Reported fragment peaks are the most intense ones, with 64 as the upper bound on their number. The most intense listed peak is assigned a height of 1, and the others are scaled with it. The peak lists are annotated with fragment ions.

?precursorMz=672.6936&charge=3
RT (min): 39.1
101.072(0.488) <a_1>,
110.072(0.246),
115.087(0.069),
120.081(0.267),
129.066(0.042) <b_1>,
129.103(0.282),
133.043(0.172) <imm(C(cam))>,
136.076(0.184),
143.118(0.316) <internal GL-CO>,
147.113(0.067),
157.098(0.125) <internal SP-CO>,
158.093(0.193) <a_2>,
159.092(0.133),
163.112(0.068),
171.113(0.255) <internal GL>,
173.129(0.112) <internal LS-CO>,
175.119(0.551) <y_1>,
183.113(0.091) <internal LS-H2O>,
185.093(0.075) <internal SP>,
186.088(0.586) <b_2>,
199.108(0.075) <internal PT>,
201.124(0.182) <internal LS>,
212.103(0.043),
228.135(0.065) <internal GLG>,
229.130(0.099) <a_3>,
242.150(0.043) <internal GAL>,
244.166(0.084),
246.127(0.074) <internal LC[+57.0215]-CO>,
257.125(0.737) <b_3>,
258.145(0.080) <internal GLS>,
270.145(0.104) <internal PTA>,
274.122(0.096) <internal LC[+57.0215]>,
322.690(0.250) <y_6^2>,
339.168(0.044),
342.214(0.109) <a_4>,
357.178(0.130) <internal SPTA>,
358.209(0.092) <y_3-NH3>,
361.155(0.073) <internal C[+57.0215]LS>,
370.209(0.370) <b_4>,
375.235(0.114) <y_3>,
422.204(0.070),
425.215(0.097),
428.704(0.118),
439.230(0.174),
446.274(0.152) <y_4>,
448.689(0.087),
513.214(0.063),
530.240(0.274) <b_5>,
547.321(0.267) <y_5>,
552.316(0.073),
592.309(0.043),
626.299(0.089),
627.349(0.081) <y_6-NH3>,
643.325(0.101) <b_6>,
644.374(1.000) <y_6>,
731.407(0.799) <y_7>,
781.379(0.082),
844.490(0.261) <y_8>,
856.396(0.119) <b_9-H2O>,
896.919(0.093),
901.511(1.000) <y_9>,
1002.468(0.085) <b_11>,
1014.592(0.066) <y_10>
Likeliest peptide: [+57.0215]-AGALC[+57.0215]LSSGAGLGLSPTASLR, probability 0.90
Modifications: carbamidomethylation on the N-terminus and carbamidomethylation on C5; Molecular formula: C84H146N26O29S; Explained intensity: 80%; Bonds covered: 15 of 20; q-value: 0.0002; Species: Equus caballus

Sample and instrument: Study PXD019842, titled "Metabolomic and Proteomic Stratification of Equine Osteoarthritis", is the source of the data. Sample: Equus caballus. Recorded for this sample: material: synovial fluid; extract: native (no depletion). Digest: trypsin. For these measurements the instrument was Q Exactive.